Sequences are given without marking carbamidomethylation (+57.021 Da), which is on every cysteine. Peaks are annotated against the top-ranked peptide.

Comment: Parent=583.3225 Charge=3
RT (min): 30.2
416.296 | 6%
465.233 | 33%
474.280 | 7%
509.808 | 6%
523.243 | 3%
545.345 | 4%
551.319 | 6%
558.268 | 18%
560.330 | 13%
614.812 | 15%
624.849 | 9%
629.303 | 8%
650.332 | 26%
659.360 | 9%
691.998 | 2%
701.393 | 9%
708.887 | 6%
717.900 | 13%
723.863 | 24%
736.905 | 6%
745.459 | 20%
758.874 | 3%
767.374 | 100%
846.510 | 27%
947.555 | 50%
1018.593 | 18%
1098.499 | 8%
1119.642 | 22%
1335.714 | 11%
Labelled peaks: y3 +LKR = 416.30; y4 +E = 545.35; y6 +SI = 745.46; y7 +T = 846.51; y8 +T = 947.56; y8++ = 474.28; y9 +A = 1018.59; y9++ = 509.81; y10 +T = 1119.64; y10++ = 560.33; y11++ +E = 624.85; y12 +S = 1335.71; y13++ +V = 717.90; y10-H2O++ = 551.32; y12-H2O++ = 659.36; y13-H2O++ = 708.89
Candidate: EALVSETATTSIELKR
Confidence: very strong
PTMs: none
Calculated monoisotopic mass: 1746.9363 Da
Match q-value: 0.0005
Observed mass: 1746.946 Da

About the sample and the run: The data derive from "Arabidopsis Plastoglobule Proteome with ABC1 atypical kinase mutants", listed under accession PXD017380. The biological material was derived from Arabidopsis thaliana. Experimental condition: strain: Col-0; time: 2.5 weeks growth; medium: soil, 16 hour photoperiod. Proteolysis: trypsin. These spectra were measured on Q Exactive.